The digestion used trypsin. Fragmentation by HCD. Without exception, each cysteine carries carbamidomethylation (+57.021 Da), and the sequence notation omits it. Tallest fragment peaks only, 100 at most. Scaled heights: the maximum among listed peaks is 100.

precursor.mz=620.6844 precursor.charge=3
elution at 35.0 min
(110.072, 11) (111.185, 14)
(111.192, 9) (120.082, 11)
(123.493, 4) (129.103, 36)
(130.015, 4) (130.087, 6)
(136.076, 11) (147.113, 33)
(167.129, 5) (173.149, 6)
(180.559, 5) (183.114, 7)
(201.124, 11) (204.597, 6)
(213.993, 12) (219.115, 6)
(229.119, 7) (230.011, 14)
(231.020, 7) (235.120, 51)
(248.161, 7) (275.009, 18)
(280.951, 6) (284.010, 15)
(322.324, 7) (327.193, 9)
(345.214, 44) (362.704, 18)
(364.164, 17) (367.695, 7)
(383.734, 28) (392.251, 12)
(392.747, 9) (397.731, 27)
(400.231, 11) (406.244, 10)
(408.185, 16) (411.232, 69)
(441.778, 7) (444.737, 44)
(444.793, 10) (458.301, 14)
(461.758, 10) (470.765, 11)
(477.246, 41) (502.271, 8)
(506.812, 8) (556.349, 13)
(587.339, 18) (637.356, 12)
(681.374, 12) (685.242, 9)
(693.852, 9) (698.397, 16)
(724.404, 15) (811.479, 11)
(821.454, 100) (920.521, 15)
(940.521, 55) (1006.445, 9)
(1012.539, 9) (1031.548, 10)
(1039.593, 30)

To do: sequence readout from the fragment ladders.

The 3+ precursor ion, m/z 620.6844, has neutral mass 1859.031 Da.

y series read C-terminus first; origin at water plus a proton (19.018):
y1 147.113: +128.095 = K
y2 248.161: +101.048 = T
y3 345.214: +97.053 = P
y4 458.301: +113.087 = L/I
y5 587.339: +129.038 = E
y6 724.404: +137.065 = H
y7 821.454: +97.050 = P
y8 920.521: +99.067 = V
Final y -> MH+: 939.52 = an unassigned stretch

Starting from a proton (1.007), the b series reads from the N-terminus:
b? 400.231: +399.224 = an unassigned stretch
b? 698.397: +298.166 = an unassigned stretch
b? 811.479: +113.082 = L/I
b? 940.521: +129.042 = E
b? 1039.593: +99.072 = V

These steps get as far as (399.224 Da)(298.166 Da)LEVPHELPTK, leaving the gaps open. L stands for leucine or isoleucine, which have the same mass.

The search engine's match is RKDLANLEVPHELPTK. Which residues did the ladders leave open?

The gap of 399.224 is RKD, calculated 399.223.
The gap of 298.166 is LAN, calculated 298.164.
The peptide's calculated mass is 1859.026 Da.

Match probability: 99%
What each peak is:
110.072: immonium H
129.103: y1-H2O
130.087: y1-NH3
147.113: y1
201.124: internal DL-CO
229.119: internal DL
235.120: internal PH
248.161: y2
345.214: y3
362.704: y6 2+
364.164: internal PHE
397.731: b7-NH3 2+
400.231: b3
406.244: b7 2+
411.232: y7 2+
458.301: y4
461.758: b8-H2O 2+
470.765: b8 2+
477.246: internal PHEL
587.339: y5
637.356: b11 2+
681.374: b6-NH3
698.397: b6
724.404: y6
811.479: b7
821.454: y7
920.521: y8
940.521: b8
1031.548: y9-H2O
1039.593: b9